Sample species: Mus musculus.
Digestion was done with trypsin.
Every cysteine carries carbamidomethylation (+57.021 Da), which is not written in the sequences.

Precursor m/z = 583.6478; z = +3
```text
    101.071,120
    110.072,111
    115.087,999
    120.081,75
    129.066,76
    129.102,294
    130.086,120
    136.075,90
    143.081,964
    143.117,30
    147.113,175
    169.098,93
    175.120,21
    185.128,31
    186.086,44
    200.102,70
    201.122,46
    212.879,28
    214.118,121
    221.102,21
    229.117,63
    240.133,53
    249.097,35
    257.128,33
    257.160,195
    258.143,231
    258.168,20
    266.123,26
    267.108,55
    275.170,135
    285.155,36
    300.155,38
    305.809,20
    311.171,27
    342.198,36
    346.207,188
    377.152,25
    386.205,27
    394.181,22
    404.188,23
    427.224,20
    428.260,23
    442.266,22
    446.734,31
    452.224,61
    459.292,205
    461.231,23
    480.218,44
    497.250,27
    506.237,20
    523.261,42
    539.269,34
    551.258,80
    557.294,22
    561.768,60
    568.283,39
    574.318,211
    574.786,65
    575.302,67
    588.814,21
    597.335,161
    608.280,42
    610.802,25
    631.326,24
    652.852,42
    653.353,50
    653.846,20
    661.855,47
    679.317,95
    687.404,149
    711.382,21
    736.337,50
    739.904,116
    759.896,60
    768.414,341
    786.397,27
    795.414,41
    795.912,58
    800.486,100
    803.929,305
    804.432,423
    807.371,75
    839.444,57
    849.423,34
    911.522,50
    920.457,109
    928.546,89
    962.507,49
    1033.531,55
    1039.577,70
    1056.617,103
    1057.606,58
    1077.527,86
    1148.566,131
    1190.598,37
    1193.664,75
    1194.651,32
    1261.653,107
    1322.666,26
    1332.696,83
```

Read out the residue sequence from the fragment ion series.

With a charge of 3+, the precursor at m/z 583.6478 amounts to 1747.922 Da as a neutral molecule.

Start at 19.018 (water plus a proton) and follow the y series from the C-terminus:
y1 147.113: +128.095 = K
y2 275.170: +128.057 = Q
y3 346.207: +71.037 = A
y4 459.292: +113.085 = L/I
y5 574.318: +115.026 = D
y6 687.404: +113.086 = L/I
y7 800.486: +113.082 = L/I
y8 928.546: +128.060 = Q
y10 1193.664: +265.118 = a mass that would fit H + Q
Intact peptide (MH+) less the final y ion: 555.26 = residues not identified by this step

b series, N-terminal residue first, counted from a proton (1.007):
b2 143.081: +142.074 = a gap consistent with A + A
b3 214.118: +71.037 = A
b(n) 427.224: +213.106 = a mass that would fit G + R, or N + V

b 427.224 plus y 1193.664 differs from the neutral mass plus two protons by 129.05 = E

Reading, N- to C-terminus: (142.074 Da)A(213.106 Da)E(265.118 Da)QLLDLAQK (unresolved stretches are given as masses). Each L may be isoleucine.

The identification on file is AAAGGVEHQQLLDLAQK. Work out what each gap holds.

Gap 142.074 -> AA (142.074)
Gap 213.106 -> GGV (213.111)
Gap 265.118 -> HQ (265.117)
Calculated mass 1747.922 Da; observed 1747.922 Da.

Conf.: almost certain
Peak identities:
115.087 a2
143.081 b2
804.432 y15^2+ M+1
768.414 y14^2+
803.929 y15^2+
129.102 y1-H2O
258.143 y2-NH3
574.318 y5
459.292 y4
257.160 y2-H2O
346.207 y3
147.113 y1
597.335 y10^2+
687.404 y6
275.170 y2
214.118 b3
130.086 y1-NH3
101.071 imm Q
739.904 y13^2+
110.072 imm H
800.486 y7
928.546 y8
129.066 int(AG)
1193.664 y10
200.102 int(AQ)
1039.577 y9-NH3
229.117 int(VE)
759.896 y14-NH3^2+
795.912 y15-NH3^2+ M+1
839.444 y16^2+
267.108 int(EH)
653.353 y11-H2O^2+ M+1
911.522 y8-NH3
661.855 y11^2+
201.122 int(VE-CO)
186.086 int(AGG)
523.261 b11-NH3^2+
652.852 y11-H2O^2+
795.414 y15-NH3^2+
300.155 int(DLA)
285.155 int(AGGV)
249.097 int(EH-H2O)
185.128 int(LA)
266.123 int(HQ)
394.181 int(HQQ)
557.294 y5-NH3
442.266 y4-NH3
711.382 y12^2+
588.814 y10-NH3^2+
427.224 b6